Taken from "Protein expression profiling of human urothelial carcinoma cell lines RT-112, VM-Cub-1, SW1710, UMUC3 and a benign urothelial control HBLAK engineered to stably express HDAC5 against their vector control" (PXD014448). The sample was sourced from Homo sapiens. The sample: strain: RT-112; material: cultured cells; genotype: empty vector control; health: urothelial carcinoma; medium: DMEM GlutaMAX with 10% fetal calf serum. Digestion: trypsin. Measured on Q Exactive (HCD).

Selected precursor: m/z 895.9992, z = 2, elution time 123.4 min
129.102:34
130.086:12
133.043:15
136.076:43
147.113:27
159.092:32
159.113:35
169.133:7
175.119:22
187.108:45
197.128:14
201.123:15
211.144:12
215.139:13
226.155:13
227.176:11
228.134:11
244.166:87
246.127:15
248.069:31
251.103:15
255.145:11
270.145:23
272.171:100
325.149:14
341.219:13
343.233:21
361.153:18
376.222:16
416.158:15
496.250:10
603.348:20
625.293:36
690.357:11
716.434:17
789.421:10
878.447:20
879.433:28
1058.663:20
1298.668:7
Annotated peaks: y1-H2O at 129.10, y1-NH3 at 130.09, C(cam) immonium at 133.04, Y immonium at 136.08, y1 at 147.11, W immonium at 159.09, a2 at 159.11, b2 at 187.11, y2-H2O at 226.16, int(GGL) at 228.13, y2 at 244.17, int(GGLL) at 341.22, y3 at 343.23, int(SC[Carbamidomethyl]L) at 361.15, int(LYV) at 376.22, b4-H2O at 416.16, y10 at 1058.66
Peptide: SVSC[Carbamidomethyl]LWGGLLYVIVPK (90%)
Error: +2.1 ppm; Backbone bonds with an ion: 5 of 15; Species: Homo sapiens; Observed mass: 1789.984 Da